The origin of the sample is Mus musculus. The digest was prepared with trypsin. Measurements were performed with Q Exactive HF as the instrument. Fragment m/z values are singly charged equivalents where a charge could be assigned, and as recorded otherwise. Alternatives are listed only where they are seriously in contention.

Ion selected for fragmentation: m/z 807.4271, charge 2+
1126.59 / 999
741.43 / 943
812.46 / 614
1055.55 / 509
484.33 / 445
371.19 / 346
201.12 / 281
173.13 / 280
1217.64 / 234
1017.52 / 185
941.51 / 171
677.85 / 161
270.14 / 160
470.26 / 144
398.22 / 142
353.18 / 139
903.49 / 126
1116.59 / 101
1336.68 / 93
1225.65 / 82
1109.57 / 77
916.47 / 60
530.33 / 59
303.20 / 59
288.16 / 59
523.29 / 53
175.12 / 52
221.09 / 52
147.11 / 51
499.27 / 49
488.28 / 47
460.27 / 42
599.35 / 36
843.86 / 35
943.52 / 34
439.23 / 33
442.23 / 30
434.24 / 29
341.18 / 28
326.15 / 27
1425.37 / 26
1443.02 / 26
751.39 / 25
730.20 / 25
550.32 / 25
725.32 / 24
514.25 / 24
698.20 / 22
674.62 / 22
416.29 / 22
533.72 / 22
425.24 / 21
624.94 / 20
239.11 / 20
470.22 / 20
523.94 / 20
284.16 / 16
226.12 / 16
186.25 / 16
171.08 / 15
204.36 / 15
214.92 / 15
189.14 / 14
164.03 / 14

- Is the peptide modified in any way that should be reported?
  The answer is no.

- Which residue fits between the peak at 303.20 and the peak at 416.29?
  The residue matching the gap of 113.09 is leucine or isoleucine (L/I), residue mass 113.08.

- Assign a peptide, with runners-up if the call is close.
  SLSTVANEAPNNLGVK
Conf.: 0.99
Alternative assignments: n/a

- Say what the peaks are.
  1126.59 = y11; 741.43 = y7; 812.46 = y8; 1055.55 = y10; 371.19 = b4-18; 201.12 = b2; 173.13 = a2; 941.51 = y9; 270.14 = b3-18; 470.26 = b5-18; 398.22 = y8-17^2; 1225.65 = y12; 1109.57 = y11-17; 530.33 = y5; 303.20 = y3; 288.16 = b3; 147.11 = y1; 439.23 = int. PNNL; 326.15 = int. PNN; 416.29 = y4